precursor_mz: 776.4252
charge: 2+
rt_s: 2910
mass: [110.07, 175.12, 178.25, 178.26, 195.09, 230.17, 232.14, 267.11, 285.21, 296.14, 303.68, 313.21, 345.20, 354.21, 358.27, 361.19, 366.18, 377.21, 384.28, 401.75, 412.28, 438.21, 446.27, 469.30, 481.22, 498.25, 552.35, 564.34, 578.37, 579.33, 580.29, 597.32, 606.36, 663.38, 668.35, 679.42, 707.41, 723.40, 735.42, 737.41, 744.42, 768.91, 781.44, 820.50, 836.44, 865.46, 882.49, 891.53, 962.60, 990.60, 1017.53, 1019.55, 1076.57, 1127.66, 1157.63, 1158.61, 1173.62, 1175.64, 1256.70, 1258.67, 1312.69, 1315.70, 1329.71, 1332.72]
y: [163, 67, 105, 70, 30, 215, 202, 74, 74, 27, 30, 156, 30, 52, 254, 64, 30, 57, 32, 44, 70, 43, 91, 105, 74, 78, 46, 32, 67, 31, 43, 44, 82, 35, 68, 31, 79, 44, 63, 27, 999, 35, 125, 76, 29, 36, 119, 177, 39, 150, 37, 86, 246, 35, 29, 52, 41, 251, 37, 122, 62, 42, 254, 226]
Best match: (+229.16)-M(+15.99)VGHTIAVHEGR (confidence 0.99)
Calculated monoisotopic mass: 1550.8190 Da
Matched intensity: 62%
From protein: Small ribosomal subunit protein uS19 (rpsS, B8G1X0)
Taxon: Desulfitobacterium hafniense
Peaks accounted for:
  110.07 imm. H
  175.12 y1
  230.17 tag ion
  232.14 y2
  296.14 internal-GHT
  361.19 y3
  366.18 internal-VHE
  377.21 b1
  412.28 b2-CH4SO
  469.30 b3-CH4SO
  481.22 y4-NH3
  498.25 y4
  580.29 y5-NH3
  597.32 y5
  606.36 b4-CH4SO
  668.35 y6
  707.41 b5-CH4SO
  744.42 precursor-CH4SO²⁺
  781.44 y7
  820.50 b6-CH4SO
  865.46 y8-NH3
  882.49 y8
  891.53 b7-CH4SO
  990.60 b8-CH4SO
  1019.55 y9
  1076.57 y10
  1127.66 b9-CH4SO
  1157.63 y11-H2O
  1158.61 y11-NH3
  1175.64 y11
  1256.70 b10-CH4SO

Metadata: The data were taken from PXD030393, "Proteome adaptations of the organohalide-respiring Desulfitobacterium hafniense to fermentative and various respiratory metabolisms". Source species: Desulfitobacterium hafniense DCB-2. Sample details: strain: DCB-2; material: cells; extract: OFF-Gel peptide fraction; fraction: 10. Enzyme used for proteolysis: trypsin. Instrument: Orbitrap Fusion Lumos; fragmentation: HCD.